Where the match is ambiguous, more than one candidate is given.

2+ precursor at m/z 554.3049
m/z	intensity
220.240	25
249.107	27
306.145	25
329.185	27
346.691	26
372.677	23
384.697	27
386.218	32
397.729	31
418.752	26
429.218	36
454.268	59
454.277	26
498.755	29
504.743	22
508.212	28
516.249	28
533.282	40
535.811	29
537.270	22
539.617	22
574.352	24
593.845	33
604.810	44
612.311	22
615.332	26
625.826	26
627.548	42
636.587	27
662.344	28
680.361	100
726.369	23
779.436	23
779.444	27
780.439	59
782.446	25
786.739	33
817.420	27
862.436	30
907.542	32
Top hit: AEKVFASEVK 99%
PTMs: none
Molecular formula: C50H82N12O16
Mass error: -1.7 ppm
Intensity explained: 29%
Bond coverage: 5 of 9
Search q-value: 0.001
From protein: AMP deaminase 1 (Ampd1, Q3V1D3)
Protein's organism: Mus musculus
Observed mass: 1106.595 Da
Order not fixed by the main ion series: A1-E2, A6-E8, V9-K10
Fragment matches:
- 306.15: FAS internal
- 329.19: b3+
- 454.27: y8++
- 533.28: y5+
- 662.34: y6-H2O+
- 680.36: y6+
- 779.44: y7+
- 862.44: b8+
- 907.54: y8+

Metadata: The sample material stems from Mus musculus. Experimental condition: material: muscle; extract: endogenous peptide extract. Keep in mind that nobody digested this sample with a protease before measuring it. Run on timsTOF HT.